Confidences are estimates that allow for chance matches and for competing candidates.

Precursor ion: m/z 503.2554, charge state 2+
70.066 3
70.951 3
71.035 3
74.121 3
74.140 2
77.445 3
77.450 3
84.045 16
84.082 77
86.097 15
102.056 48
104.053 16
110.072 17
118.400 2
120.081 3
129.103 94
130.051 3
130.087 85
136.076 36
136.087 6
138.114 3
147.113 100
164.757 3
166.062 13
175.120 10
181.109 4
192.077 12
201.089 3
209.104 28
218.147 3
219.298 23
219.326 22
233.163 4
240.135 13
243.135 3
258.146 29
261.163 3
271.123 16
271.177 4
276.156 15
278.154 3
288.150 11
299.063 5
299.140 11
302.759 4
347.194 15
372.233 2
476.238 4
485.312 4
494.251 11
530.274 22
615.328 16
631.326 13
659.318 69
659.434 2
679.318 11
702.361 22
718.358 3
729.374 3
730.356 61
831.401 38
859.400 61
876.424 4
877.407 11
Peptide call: MRLEEAEK [0.99]
PTMs: none
Formula: C41H72N12O15S
Mass error: +0.2 ppm
Share of listed intensity explained: 73%
Order not shown by the fragments: M1-R2, L3-E4
Assignments:
84.045 E-H2O immonium
84.082 K-NH3 immonium
86.097 L/I immonium
102.056 E immonium
104.053 M immonium
129.103 y1-H2O
130.087 y1-NH3
147.113 y1
201.089 internal EA
243.135 internal LE
258.146 y2-H2O
271.123 b2-NH3
276.156 y2
288.150 b2
347.194 y3
476.238 y4
494.251 precursor-H2O 2+
530.274 b4
631.326 a5
659.318 b5
702.361 a6
718.358 y6
730.356 b6
831.401 a7
859.400 b7

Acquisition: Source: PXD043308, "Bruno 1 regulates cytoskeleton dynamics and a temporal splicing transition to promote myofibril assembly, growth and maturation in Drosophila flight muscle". The sample derives from Drosophila melanogaster. Experimental condition: material: flight muscle. Proteins were subjected to digestion with trypsin. Spectra from Q Exactive HF, fragmentation method HCD.